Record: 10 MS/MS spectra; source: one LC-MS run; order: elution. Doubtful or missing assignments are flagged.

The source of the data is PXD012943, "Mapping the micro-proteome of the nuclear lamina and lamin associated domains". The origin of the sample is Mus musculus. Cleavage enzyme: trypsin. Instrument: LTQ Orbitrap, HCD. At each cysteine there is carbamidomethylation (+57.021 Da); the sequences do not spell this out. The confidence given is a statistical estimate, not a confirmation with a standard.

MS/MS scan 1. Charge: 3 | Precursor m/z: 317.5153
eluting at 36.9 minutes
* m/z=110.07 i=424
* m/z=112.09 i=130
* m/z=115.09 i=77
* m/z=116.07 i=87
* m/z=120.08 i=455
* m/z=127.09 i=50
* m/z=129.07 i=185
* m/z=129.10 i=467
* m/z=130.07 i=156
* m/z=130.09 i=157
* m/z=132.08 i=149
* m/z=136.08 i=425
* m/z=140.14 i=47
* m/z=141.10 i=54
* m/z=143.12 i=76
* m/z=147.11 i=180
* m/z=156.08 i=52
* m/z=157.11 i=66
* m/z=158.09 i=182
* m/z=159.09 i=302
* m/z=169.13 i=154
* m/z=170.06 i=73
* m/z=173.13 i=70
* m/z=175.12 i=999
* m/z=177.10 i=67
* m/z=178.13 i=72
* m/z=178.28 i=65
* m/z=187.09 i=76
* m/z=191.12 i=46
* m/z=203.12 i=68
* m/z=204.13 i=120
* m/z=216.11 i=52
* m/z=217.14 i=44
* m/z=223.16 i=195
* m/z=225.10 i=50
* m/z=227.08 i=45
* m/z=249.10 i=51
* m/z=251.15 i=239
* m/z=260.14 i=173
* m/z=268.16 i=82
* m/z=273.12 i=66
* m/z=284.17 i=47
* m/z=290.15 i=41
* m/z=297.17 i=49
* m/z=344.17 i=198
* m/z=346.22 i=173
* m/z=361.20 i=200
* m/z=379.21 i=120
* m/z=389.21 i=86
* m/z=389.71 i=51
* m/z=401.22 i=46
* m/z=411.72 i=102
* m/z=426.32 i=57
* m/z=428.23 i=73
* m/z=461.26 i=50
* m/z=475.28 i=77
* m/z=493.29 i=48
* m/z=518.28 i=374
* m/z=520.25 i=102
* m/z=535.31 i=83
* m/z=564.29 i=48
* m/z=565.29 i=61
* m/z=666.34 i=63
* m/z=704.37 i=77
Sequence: KTWGFRR [0.85]
Precursor mass error: -0.6 ppm | Protein: Death-inducer obliterator 1 (Dido1, Q8C9B9) | Residues whose order the peaks leave open: G4-R6
Marked peaks: {"imm(R-NH3)": 112.09, "imm(F)": 120.08, "y1-H2O": 157.11, "y1-NH3": 158.09, "imm(W)": 159.09, "y1": 175.12, "y4++": 268.16, "y5++": 361.20, "y6++": 411.72, "y3-NH3": 461.26, "y4-NH3": 518.28, "y4": 535.31, "y5-NH3": 704.37}

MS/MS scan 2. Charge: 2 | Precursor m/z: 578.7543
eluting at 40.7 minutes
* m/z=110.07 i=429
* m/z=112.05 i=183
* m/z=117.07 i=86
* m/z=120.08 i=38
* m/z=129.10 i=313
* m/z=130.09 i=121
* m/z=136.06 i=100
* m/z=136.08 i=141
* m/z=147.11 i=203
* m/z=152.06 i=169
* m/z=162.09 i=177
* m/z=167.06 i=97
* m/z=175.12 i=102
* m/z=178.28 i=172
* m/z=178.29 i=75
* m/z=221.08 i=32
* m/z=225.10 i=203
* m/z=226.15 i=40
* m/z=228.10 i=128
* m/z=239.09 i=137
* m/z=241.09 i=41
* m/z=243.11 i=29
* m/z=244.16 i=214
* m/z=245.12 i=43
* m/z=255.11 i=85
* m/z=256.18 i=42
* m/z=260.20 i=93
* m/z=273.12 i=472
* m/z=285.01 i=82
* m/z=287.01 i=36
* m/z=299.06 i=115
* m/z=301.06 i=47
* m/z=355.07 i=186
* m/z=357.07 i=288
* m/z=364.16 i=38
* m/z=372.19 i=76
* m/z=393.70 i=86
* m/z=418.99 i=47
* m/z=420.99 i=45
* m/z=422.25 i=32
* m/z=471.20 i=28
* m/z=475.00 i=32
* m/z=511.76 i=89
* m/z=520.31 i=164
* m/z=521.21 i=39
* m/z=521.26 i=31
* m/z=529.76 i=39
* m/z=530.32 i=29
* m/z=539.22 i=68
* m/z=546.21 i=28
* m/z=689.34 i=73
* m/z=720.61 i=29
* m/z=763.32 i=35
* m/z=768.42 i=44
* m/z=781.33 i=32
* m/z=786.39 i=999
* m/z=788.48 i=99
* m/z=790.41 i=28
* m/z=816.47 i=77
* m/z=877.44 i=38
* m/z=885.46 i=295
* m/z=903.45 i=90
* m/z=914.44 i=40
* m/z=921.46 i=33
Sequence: unassigned

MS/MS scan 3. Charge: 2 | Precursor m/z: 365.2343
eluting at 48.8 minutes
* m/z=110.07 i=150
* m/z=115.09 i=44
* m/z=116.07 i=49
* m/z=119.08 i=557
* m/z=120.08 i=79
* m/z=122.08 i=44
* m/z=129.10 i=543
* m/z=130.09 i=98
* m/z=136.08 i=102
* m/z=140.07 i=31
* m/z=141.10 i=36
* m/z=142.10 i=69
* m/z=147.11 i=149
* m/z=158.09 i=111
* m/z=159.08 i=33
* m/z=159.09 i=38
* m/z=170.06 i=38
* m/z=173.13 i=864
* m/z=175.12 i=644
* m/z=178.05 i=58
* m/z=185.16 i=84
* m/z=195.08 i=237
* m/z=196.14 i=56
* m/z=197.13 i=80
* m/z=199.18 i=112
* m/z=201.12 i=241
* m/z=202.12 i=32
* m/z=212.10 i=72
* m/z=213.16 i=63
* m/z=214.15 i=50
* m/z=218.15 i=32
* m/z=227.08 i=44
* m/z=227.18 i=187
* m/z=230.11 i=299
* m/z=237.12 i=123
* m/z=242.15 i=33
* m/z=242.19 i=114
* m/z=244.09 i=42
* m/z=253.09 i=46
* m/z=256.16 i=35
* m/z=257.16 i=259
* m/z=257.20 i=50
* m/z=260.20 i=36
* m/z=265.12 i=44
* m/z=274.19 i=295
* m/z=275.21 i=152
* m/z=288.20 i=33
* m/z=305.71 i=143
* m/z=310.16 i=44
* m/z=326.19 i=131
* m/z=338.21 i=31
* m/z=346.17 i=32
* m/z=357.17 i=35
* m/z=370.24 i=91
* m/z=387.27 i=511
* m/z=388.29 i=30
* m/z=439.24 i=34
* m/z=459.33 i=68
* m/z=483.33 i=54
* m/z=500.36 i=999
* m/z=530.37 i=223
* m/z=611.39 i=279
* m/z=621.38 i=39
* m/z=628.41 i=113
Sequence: AASIVLR [0.45]
Marked peaks: {"a2": 115.09, "y1-NH3": 158.09, "y1": 175.12, "a3": 202.12, "b3-H2O": 212.10, "b3": 230.11, "y2": 288.20, "y3-NH3": 370.24, "y3": 387.27, "y4-NH3": 483.33, "y4": 500.36}

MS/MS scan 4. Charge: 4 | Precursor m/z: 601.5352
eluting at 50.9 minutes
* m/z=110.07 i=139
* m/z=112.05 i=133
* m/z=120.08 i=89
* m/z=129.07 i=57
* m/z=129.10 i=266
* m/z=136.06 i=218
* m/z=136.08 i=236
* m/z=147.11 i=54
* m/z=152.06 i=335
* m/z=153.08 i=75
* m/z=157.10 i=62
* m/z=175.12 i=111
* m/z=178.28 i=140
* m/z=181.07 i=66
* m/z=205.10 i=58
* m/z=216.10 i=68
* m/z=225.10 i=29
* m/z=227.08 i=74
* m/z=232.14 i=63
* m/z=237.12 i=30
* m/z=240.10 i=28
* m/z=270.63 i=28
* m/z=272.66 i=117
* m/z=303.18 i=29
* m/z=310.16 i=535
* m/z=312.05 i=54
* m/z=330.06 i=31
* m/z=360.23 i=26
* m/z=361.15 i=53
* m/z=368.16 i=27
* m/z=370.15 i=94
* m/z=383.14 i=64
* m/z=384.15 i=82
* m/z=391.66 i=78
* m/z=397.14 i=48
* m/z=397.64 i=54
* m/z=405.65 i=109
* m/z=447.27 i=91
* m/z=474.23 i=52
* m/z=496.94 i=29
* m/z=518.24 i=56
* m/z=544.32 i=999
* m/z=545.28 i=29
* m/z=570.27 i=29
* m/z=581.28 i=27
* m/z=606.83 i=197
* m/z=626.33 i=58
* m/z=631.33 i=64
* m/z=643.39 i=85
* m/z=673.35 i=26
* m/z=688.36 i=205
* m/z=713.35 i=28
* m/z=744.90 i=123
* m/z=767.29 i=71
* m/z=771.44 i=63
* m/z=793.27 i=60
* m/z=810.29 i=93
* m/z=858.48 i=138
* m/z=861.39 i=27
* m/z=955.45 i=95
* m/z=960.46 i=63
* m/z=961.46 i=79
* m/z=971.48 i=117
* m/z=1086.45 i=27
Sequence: unidentified

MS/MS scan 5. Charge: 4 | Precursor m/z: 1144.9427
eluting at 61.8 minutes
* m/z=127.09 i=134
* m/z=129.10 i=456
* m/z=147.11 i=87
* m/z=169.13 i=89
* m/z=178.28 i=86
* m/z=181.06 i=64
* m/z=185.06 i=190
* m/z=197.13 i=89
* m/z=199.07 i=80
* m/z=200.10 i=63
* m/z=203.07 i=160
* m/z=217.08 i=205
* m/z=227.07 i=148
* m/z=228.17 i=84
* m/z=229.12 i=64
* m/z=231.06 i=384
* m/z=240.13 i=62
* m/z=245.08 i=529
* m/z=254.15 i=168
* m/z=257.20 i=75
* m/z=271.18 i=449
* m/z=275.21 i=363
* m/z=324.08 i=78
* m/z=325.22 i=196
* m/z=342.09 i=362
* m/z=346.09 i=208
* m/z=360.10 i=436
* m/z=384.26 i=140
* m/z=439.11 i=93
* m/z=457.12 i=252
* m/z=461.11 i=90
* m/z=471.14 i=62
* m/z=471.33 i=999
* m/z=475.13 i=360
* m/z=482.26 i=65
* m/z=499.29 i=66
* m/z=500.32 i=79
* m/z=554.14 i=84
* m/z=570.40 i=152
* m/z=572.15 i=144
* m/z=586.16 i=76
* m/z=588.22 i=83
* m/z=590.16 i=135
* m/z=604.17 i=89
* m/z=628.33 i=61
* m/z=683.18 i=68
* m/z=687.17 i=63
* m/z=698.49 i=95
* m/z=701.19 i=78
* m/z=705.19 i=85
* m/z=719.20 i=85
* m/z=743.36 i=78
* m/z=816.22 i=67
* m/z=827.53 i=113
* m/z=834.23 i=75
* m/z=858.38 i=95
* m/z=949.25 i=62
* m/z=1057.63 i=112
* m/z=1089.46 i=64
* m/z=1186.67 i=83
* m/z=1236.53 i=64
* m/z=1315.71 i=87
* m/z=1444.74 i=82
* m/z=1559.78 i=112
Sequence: none found

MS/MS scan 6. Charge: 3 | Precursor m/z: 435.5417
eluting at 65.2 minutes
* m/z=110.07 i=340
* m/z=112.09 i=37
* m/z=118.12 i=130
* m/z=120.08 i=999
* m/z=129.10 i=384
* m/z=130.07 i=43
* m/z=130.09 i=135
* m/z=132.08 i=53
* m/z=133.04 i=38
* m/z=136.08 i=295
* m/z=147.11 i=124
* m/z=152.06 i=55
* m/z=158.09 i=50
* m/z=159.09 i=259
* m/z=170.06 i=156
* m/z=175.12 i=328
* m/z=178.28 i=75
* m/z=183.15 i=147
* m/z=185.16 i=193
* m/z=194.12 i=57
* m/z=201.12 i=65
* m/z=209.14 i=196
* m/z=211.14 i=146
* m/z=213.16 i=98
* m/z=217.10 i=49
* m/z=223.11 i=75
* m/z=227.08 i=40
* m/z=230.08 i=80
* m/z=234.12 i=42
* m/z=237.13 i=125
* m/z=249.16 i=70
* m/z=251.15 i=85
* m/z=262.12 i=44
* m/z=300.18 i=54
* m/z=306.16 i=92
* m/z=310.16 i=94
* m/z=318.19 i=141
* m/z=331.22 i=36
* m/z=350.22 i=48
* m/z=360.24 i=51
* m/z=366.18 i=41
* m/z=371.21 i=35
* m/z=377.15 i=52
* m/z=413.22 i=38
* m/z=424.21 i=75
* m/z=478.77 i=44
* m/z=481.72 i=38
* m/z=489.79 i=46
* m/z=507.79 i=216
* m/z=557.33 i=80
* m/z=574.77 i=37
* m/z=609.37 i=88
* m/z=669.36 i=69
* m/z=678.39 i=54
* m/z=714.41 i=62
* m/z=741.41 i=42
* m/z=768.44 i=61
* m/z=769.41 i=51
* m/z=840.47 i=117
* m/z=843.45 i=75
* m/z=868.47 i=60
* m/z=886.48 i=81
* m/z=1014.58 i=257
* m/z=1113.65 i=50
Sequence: GVWDTNWDRR [0.70]
Marked peaks: {"imm(R-NH3)": 112.09, "a2": 129.10, "y1-NH3": 158.09, "imm(W)": 159.09, "y1": 175.12, "y2": 331.22, "y6++": 424.21, "y7++": 481.72, "y8++": 574.77}

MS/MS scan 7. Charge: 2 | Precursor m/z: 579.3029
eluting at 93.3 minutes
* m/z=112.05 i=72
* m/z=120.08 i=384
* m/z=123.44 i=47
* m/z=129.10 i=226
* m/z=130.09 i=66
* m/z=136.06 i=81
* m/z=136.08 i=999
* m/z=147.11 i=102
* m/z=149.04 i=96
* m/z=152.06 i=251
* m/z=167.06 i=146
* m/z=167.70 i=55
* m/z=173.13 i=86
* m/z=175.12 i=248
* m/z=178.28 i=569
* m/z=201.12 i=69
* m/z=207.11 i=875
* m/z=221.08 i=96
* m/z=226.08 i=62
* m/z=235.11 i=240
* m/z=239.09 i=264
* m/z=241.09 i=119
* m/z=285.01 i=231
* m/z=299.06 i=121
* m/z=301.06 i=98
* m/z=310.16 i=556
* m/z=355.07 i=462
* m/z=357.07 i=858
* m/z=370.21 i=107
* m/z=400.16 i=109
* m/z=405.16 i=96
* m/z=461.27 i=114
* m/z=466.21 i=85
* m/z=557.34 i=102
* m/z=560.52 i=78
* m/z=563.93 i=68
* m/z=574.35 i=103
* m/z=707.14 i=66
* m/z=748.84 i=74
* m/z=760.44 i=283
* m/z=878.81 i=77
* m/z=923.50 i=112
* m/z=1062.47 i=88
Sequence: SFYWLSNLK [0.90]
Precursor mass error: -0.4 ppm | Protein: Zinc finger protein 760 (Zfp760, Q5U4A6) | Residues whose order the peaks leave open: S1-F2, S6-L8
Marked peaks: {"imm(F)": 120.08, "y1-H2O": 129.10, "y1-NH3": 130.09, "imm(Y)": 136.08, "y1": 147.11, "a2": 207.11, "b2": 235.11, "y4": 461.27, "y5": 574.35, "y6": 760.44, "y7": 923.50}

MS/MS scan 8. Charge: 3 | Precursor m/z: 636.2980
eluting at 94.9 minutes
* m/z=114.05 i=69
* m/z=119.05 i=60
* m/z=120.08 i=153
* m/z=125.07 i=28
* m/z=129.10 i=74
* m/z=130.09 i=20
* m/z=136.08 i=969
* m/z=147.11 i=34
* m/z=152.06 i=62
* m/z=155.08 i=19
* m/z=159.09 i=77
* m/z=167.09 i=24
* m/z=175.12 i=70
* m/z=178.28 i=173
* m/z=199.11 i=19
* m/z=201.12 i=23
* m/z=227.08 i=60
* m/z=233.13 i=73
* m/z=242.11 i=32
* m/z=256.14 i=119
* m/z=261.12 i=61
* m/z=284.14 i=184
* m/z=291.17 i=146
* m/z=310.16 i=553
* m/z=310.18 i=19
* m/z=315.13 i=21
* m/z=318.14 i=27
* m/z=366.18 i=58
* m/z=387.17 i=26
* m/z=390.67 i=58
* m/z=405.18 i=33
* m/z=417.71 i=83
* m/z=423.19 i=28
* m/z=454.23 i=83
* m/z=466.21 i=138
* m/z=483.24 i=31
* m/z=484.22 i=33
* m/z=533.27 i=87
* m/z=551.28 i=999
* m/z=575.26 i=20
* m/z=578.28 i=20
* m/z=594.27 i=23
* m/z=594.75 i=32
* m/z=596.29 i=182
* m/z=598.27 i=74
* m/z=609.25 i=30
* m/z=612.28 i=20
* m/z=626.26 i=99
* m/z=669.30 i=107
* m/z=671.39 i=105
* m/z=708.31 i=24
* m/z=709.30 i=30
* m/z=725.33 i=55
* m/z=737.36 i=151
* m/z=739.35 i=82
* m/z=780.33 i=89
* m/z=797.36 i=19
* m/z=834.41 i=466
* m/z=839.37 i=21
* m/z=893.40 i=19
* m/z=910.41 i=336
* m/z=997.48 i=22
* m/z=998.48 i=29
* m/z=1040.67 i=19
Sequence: unidentified

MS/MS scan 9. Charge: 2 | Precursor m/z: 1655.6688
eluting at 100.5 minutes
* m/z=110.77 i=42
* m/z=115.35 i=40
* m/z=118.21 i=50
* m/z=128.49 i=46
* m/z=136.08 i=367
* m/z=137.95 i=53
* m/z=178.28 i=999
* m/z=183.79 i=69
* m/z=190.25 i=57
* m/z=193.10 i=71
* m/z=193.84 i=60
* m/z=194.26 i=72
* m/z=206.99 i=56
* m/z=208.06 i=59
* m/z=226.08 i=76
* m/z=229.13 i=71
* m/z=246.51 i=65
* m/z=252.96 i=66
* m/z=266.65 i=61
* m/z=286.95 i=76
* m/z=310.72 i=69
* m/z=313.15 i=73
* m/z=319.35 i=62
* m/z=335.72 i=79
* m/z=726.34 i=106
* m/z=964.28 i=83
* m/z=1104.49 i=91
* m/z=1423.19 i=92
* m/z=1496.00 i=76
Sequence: no confident match

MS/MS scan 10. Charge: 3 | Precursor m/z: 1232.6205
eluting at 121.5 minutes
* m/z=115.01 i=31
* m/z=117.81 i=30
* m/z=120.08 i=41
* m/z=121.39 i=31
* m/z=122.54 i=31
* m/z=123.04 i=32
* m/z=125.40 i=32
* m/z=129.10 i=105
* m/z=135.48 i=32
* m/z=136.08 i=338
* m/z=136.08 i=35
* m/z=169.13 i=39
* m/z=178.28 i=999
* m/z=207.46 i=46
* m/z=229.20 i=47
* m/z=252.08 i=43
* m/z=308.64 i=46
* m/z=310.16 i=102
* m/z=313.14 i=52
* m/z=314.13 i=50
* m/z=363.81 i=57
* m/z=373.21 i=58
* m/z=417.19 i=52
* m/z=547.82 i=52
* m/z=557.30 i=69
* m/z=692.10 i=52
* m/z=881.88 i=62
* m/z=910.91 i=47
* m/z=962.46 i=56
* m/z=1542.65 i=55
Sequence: not identified